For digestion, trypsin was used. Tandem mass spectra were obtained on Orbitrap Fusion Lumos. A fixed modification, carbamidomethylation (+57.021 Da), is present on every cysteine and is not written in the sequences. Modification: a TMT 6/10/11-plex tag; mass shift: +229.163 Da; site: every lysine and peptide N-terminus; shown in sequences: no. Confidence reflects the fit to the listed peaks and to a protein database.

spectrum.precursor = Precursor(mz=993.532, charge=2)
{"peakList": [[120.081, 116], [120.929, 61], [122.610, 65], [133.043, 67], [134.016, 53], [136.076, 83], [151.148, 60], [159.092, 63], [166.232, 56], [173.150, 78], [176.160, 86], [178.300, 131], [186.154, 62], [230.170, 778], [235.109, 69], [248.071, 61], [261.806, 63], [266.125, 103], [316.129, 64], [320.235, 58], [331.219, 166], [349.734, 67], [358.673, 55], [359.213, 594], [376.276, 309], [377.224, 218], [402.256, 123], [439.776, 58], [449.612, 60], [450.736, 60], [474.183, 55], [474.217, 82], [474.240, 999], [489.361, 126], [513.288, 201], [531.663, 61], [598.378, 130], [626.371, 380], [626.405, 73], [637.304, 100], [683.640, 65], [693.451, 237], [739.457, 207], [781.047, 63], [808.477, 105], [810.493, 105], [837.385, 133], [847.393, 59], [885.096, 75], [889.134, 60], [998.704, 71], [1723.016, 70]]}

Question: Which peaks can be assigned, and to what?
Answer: 120.081 immonium F, 136.076 immonium Y, 230.170 intact tag, 235.109 internal-YA, 331.219 a1, 359.213 b1, 376.276 y1, 474.240 b2, 489.361 y2, 637.304 b3, 693.451 y4, 808.477 y5, 837.385 b5

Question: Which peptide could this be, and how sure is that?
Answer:
- EN[+0.9840]YAELLDDGFLK (high, 99%)

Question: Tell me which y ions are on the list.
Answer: y1, y2, y4 and y5.

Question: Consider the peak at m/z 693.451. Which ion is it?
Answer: The peak at m/z 693.451 is the ion y4, which here means the last 4 residues (GFLK), charge 1+.